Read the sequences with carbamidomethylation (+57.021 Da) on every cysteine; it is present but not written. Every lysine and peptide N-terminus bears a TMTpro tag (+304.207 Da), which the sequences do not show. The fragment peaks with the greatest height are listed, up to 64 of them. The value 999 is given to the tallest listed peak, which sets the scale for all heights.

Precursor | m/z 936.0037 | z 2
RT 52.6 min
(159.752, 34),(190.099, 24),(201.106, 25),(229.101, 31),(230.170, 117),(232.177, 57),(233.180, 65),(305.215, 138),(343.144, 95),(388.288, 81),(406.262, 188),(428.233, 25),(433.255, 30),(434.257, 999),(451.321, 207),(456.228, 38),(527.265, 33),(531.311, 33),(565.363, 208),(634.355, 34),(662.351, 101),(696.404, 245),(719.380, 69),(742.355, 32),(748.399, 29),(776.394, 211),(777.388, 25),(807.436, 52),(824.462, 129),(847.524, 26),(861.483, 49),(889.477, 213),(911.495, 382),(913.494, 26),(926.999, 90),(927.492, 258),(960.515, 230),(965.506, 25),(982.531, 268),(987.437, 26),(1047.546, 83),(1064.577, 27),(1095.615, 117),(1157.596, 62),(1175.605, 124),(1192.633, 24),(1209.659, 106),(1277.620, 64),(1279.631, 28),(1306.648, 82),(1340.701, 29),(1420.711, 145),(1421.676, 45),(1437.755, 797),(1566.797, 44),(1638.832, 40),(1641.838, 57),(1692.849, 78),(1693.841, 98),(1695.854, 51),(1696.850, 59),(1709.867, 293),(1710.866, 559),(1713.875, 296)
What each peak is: 451.321 (y1); 565.363 (y2); 696.404 (y3); 824.462 (y4); 911.495 (y5); 982.531 (y6); 1095.615 (y7); 1209.659 (y8); 1340.701 (y9); 1437.755 (y10); 719.380 (y10 2+); 434.257 (b1); 531.311 (b2); 662.351 (b3); 776.394 (b4); 889.477 (b5); 960.515 (b6); 1047.546 (b7); 1175.605 (b8); 1306.648 (b9); 807.436 (y4-NH3); 965.506 (y6-NH3); 1192.633 (y8-NH3); 1157.596 (b8-H2O); 406.262 (a1); 634.355 (a3); 748.399 (a4); 861.483 (a5); 926.999 (precursor-H2O 2+); 927.492 (precursor-NH3 2+); 201.106 (internal PM-CO); 229.101 (internal PM); 343.144 (internal PMN); 456.228 (internal PMNL); 527.265 (internal PMNLA); 305.215 (intact tag)
Candidates:
1. EPMNLASQMNK (0.99)
Mods: only the fixed ones
Chemical formula: C67[13C]14H137N17[15N]4O24S2
Theoretical neutral mass: 1869.9938 Da
Matched intensity: 70%
Cleavages seen: 10 of 10
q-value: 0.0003
Observed mass: 1869.993 Da
Stretches of unproven order: none

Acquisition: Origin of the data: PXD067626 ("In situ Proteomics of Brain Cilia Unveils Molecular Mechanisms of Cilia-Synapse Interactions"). Sample species: Mus musculus. The sample: extract: streptavidin-enriched biotinylated proteins; fraction: fraction 7. The proteins were cleaved with trypsin. Fragmentation = HCD.